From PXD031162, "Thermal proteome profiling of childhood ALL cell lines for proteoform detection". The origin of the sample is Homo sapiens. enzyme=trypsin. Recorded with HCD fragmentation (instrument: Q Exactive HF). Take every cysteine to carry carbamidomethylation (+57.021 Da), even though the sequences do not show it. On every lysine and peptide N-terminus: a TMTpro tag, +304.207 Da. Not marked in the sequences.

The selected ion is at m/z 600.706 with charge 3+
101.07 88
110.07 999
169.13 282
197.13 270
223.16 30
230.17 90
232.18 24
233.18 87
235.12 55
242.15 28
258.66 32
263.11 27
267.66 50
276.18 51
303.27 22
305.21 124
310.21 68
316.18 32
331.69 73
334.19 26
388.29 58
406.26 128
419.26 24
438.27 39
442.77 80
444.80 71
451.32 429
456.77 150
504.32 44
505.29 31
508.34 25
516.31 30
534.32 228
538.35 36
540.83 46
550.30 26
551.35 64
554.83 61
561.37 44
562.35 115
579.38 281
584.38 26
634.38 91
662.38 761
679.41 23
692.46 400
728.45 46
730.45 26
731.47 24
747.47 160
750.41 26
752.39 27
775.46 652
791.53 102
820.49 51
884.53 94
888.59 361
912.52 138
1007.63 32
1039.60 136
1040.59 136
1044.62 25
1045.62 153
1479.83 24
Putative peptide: TQQLHPVLQK
Reliability: 99%
Formula: C69[13C]14H140N18[15N]4O21
Theoretical neutral mass: 1799.0914 Da
Share of listed intensity explained: 79%
Bonds covered: 9 of 9
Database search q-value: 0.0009
Annotation: 451.32 -> y1 | 579.38 -> y2 | 692.46 -> y3 | 791.53 -> y4 | 888.59 -> y5 | 444.80 -> y5++ | 406.26 -> b1 | 534.32 -> b2 | 662.38 -> b3 | 775.46 -> b4 | 912.52 -> b5 | 456.77 -> b5++ | 505.29 -> b6++ | 554.83 -> b7++ | 561.37 -> y2-H2O | 562.35 -> y2-NH3 | 516.31 -> b2-H2O | 634.38 -> a3 | 747.47 -> a4 | 884.53 -> a5 | 169.13 -> internal-PV-CO | 197.13 -> internal-PV | 235.12 -> internal-HP | 242.15 -> internal-QL | 310.21 -> internal-PVL | 334.19 -> internal-HPV | 438.27 -> internal-PVLQ | 101.07 -> imm(Q) | 110.07 -> imm(H) | 305.21 -> intact tag